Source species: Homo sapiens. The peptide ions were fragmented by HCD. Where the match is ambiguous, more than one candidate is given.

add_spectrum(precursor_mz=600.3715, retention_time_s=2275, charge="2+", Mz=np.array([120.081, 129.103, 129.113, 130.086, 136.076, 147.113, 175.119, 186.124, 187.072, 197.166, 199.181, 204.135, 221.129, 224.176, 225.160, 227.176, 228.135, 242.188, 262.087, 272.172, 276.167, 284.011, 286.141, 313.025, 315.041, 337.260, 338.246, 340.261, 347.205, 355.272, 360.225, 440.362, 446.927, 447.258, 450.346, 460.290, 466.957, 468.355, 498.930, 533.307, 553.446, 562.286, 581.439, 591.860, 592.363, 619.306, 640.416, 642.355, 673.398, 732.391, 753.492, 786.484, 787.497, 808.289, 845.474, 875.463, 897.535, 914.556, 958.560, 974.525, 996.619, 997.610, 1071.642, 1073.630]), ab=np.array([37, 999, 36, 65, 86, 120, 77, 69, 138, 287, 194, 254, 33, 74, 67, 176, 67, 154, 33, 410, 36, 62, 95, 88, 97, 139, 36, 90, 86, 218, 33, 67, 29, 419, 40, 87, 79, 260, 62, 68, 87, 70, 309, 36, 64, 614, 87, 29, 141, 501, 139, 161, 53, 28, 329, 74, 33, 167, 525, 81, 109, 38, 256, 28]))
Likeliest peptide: KLLLIGDSGVGK - likely; alternatively KLLIIGDSGVGK - long shot
Leucine and isoleucine cannot be told apart here.
Assigned peaks under the best match: y1-H2O = 129.103, y1-NH3 = 130.086, y1 = 147.113, y2-H2O = 186.124, internal-LL-CO = 199.181, y2 = 204.135, b2-H2O = 224.176, b2-NH3 = 225.160, internal-LL = 227.176, b2 = 242.188, internal-IGD = 286.141, b3-H2O = 337.260, b3-NH3 = 338.246, internal-LLL = 340.261, b3 = 355.272, y4 = 360.225, a4 = 440.362, y5 = 447.258, b4-H2O = 450.346, b4 = 468.355, a5 = 553.446, y6 = 562.286, b5 = 581.439, prec-NH3²⁺ = 591.860, y7 = 619.306, y8 = 732.391, b7 = 753.492, y9 = 845.474, b9 = 897.535, y10 = 958.560, b10 = 996.619, y11 = 1071.642